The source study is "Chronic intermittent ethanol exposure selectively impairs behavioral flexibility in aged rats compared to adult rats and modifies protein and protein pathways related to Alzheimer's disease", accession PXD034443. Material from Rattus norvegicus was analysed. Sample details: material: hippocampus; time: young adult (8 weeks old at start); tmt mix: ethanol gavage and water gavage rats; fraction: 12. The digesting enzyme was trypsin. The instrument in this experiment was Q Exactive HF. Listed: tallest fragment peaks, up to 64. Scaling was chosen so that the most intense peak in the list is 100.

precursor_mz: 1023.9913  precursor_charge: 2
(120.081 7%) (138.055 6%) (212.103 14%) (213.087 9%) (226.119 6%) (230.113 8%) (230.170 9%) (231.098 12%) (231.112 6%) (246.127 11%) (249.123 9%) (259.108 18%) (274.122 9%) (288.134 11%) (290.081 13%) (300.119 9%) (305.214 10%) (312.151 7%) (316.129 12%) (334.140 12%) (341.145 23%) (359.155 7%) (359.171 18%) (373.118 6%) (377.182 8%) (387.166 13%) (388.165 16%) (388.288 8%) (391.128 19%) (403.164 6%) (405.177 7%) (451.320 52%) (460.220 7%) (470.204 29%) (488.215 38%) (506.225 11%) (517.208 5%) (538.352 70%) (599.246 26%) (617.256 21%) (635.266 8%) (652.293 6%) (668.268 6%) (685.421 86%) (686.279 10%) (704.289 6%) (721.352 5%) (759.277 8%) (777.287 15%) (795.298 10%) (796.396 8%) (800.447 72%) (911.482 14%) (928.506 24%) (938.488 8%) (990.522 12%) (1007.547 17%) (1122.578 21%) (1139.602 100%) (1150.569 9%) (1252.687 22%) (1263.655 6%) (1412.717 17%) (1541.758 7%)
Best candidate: EFGATEC[+57.0215]INPQDFSK[+304.2071] [confident]
Modified residues: carbamidomethylation on C7 and a TMTpro tag on K15 | Molecular formula: C83[13C]7H136N20[15N]2O30S | Theoretical neutral mass: 2045.9689 Da | Backbone bonds with an ion: 11 of 14 | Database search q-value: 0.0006 | Neutral mass: 2045.968 Da | Order taken from the database: E1-G3, N9-P10
Marked peaks: Imm-F 120.081; internal-NP 212.103; internal-TE-H2O 213.087; internal-PQ 226.119; internal-GAT 230.113; internal-TE 231.098; internal-C[+57.0215]I-CO 246.127; a2+ 249.123; b2-H2O+ 259.108; internal-C[+57.0215]I 274.122; internal-EC[+57.0215] 290.081; cleaved tag 305.214; b3-H2O+ 316.129; b3+ 334.140; internal-PQD 341.145; internal-GATE 359.155; internal-TEC[+57.0215]-H2O 373.118; a4+ 377.182; b4-H2O+ 387.166; internal-C[+57.0215]IN 388.165; internal-TEC[+57.0215] 391.128; internal-EC[+57.0215]I 403.164; b4+ 405.177; y1+ 451.320; b5-H2O+ 488.215; b5+ 506.225; internal-EC[+57.0215]IN 517.208; y2+ 538.352; b6-H2O+ 617.256; b6+ 635.266; y3+ 685.421; b7-H2O+ 777.287; b7+ 795.298; y4+ 800.447; y5-NH3+ 911.482; y5+ 928.506; y6-H2O+ 1007.547; y7-NH3+ 1122.578; y7+ 1139.602; y8+ 1252.687; y9+ 1412.717; y10+ 1541.758